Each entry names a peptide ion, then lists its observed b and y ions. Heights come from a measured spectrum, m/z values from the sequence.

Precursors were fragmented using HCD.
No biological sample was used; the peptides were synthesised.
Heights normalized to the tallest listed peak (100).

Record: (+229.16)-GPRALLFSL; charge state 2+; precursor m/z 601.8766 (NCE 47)
[
132.102:100 [y(1)],
219.134:93 [y(2)],
287.192:68 [b(1)],
306.195:50 [b(4)++],
362.737:79 [b(5)++],
419.279:43 [b(6)++],
492.813:21 [b(7)++],
540.346:29 [b(3)],
611.383:25 [b(4)],
724.467:43 [b(5)],
837.551:39 [b(6)]
]

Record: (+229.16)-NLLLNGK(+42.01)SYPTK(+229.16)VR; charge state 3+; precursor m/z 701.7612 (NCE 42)
[
175.119:56 [y(1)],
274.187:7 [y(2)],
344.213:83 [b(1)],
415.276:20 [y(5)++],
457.297:100 [b(2)],
496.808:7 [y(6)++],
540.324:6 [y(7)++],
570.381:92 [b(3)],
625.377:4 [y(8)++],
637.869:4 [b(9)++],
653.888:9 [y(9)++],
683.465:37 [b(4)],
710.909:6 [y(10)++],
732.493:5 [y(4)],
767.451:10 [y(11)++],
797.508:18 [b(5)],
823.993:5 [y(12)++],
829.546:45 [y(5)],
854.530:24 [b(6)],
992.609:9 [y(6)],
1079.641:22 [y(7)],
1111.667:5 [b(8)],
1249.747:7 [y(8)],
1306.768:10 [y(9)],
1420.811:14 [y(10)],
1533.895:5 [y(11)]
]

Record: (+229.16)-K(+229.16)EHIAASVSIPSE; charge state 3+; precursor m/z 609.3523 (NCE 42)
[
148.060:12 [y(1)],
235.092:37 [y(2)],
294.218:3 [b(1)++],
332.145:51 [y(3)],
358.739:20 [b(2)++],
427.268:100 [b(3)++],
483.810:60 [b(4)++],
519.329:80 [b(5)++],
554.848:52 [b(6)++],
587.428:5 [b(1)],
598.364:41 [b(7)++],
647.898:5 [b(8)++],
691.414:4 [b(9)++],
716.471:6 [b(2)],
853.530:7 [b(3)],
966.614:1 [b(4)],
1037.651:2 [b(5)]
]

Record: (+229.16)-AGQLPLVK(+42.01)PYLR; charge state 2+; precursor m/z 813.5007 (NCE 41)
[
175.119:48 [y(1)],
288.203:6 [y(2)],
301.207:32 [b(1)],
358.229:35 [b(2)],
451.266:2 [y(3)],
486.287:100 [b(3)],
548.319:24 [y(4)],
599.371:60 [b(4)],
696.424:6 [b(5)],
718.425:8 [y(5)],
809.508:19 [b(6)],
817.493:5 [y(6)],
908.577:9 [b(7)],
930.577:2 [y(7)],
1027.630:13 [y(8)],
1140.714:2 [y(9)],
1325.794:2 [y(11)]
]

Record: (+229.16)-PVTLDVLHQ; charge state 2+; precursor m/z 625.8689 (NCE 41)
[
147.076:6 [y(1)],
284.135:14 [y(2)],
397.219:1 [y(3)],
426.291:10 [b(2)],
527.339:12 [b(3)],
640.423:7 [b(4)],
755.450:100 [b(5)],
854.518:28 [b(6)],
967.603:8 [b(7)]
]

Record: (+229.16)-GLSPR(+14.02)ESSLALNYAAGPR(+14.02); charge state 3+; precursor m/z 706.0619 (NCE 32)
[
172.108:23 [y(3)++],
189.135:20 [y(1)],
286.187:8 [y(2)],
287.192:10 [b(1)],
324.677:5 [y(6)++],
343.209:19 [y(3)],
377.742:23 [b(5)++],
400.276:11 [b(2)],
414.246:27 [y(4)],
442.264:26 [b(6)++],
485.283:38 [y(5)],
485.780:6 [b(7)++],
487.308:37 [b(3)],
529.296:16 [b(8)++],
585.838:18 [b(9)++],
621.356:45 [b(10)++],
648.346:35 [y(6)],
677.898:35 [b(11)++],
734.920:100 [b(12)++],
762.389:55 [y(7)],
815.439:9 [y(15)++],
816.451:58 [b(13)++],
851.970:65 [b(14)++],
858.955:6 [y(16)++],
875.473:29 [y(8)],
887.488:42 [b(15)++],
915.497:7 [y(17)++],
915.999:49 [b(16)++],
946.510:31 [y(9)],
1059.595:9 [y(10)],
1146.627:9 [y(11)],
1233.659:11 [y(12)],
1362.701:9 [y(13)]
]

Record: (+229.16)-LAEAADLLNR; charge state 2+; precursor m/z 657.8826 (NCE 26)
[
175.119:13 [y(1)],
343.254:22 [b(1)],
414.291:10 [b(2)],
515.330:100 [y(4)],
543.334:16 [b(3)],
614.371:6 [b(4)],
630.357:3 [y(5)],
685.408:7 [b(5)],
701.394:5 [y(6)],
772.431:18 [y(7)],
800.435:94 [b(6)],
901.474:9 [y(8)],
913.519:15 [b(7)],
972.511:26 [y(9)],
1026.603:12 [b(8)],
1140.646:12 [b(9)]
]

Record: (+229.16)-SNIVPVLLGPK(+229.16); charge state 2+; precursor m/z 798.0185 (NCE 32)
[
317.202:8 [b(1)],
376.276:6 [y(1)],
431.245:17 [b(2)],
473.328:29 [y(2)],
476.823:1 [y(7)++],
530.350:52 [y(3)],
544.329:55 [b(3)],
643.398:100 [b(4)],
740.450:2 [b(5)],
756.518:15 [y(5)],
839.519:13 [b(6)],
855.586:3 [y(6)],
952.639:92 [y(7)],
1051.708:13 [y(8)],
1065.687:12 [b(8)],
1122.708:6 [b(9)],
1164.792:2 [y(9)],
1278.835:3 [y(10)]
]